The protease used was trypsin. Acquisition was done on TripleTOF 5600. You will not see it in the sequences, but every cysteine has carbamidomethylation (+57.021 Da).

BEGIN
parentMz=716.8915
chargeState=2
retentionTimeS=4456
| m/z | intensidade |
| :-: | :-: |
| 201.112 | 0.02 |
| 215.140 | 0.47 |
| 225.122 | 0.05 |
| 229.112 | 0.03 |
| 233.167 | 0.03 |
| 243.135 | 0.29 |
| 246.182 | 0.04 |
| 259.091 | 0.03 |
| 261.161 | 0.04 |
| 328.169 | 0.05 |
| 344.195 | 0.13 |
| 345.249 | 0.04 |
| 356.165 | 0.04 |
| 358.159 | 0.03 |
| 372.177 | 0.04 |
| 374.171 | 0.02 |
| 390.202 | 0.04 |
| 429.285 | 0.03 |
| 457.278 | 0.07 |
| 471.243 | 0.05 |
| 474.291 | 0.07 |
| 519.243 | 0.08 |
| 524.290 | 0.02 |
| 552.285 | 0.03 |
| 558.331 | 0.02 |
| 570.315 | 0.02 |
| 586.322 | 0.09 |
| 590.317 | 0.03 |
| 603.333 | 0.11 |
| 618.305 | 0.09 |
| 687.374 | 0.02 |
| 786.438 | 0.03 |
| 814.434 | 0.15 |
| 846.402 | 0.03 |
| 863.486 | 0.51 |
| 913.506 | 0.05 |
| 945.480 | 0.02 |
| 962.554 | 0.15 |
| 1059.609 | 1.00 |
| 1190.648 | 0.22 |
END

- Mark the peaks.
  246.182	y2 +VK
345.249	y3 +V
474.291	y4 +E
603.333	y5 +E
863.486	y7 +FL
962.554	y8 +V
1059.609	y9 +P
1190.648	y10 +M
243.135	b2 +EI
374.171	b3 +M
225.122	b2-H2O
356.165	b3-H2O
552.285	b5-H2O
215.140	a2
259.091	internal EE
261.161	internal FL
328.169	internal MPV
344.195	internal PVF
358.159	internal EEV
372.177	internal LEE
390.202	internal FLE
457.278	internal PVFL
471.243	internal LEEV
519.243	internal FLEE
586.322	internal PVFLE

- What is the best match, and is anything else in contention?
  EIMPVFLEEVVK
Confidence in the match: 0.99
Next best: none close

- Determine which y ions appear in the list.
  y2, y3, y4, y5, y7, y8, y9 and y10.

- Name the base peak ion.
  The annotation at m/z 1059.609 is y9, which stands for the last 9 residues (PVFLEEVVK), charge 1+.

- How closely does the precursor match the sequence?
  m/z calculated: 716.8914. Resulting error: +0.1 ppm.